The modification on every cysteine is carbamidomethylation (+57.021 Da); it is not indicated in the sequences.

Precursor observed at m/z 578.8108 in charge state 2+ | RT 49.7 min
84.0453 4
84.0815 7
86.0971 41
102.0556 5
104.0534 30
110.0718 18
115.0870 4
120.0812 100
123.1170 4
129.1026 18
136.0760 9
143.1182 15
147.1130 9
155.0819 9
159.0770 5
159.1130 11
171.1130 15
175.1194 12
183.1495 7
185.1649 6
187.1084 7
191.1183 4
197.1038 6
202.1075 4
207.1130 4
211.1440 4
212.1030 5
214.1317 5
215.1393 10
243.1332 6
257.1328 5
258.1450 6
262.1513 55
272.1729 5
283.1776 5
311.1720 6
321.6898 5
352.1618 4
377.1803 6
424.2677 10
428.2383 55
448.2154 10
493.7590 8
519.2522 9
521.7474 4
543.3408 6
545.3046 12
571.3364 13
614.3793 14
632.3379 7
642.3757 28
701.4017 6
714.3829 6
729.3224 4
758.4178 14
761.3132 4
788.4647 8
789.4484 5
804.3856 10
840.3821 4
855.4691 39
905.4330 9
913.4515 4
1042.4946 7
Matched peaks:
428.2383  y(9)++
86.0971  imm. L/I
855.4691  y(9)
104.0534  imm. M
171.1130  b(2)
143.1182  a(2)
758.4178  y(8)
175.1194  y(1)
545.3046  y(5)
493.7590  y(10)++
701.4017  y(7)
311.1720  int PGGV
212.1030  int PGG
Candidate sequences:
1. GIMPGGVSSPVR (99%)
PTMs: none
Share of listed intensity explained: 33%
Apparently also in the isolation window: GRPLFAFSSM[+15.9949]SAHTGDLAADSR/4 at m/z 578.28, with b(2) 214.1317, y(2) 262.1513, y(3) 377.1803, b(4) 424.2677, y(4) 448.2154, y(5) 519.2522, b(5) 571.3364, y(6) 632.3379, b(6) 642.3757, y(8) 804.3856, y(9) 905.4330, y(10) 1042.4946

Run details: Species of origin: Ectocarpus siliculosus. Recorded for this sample: strain: Ec32; material: histones from isolated nuclei; extract: acid-extracted histones, SDS-PAGE gel band, protease digest. The digest was prepared with trypsin. The measurements used Q Exactive HF-X as the mass spectrometer and HCD for fragmentation.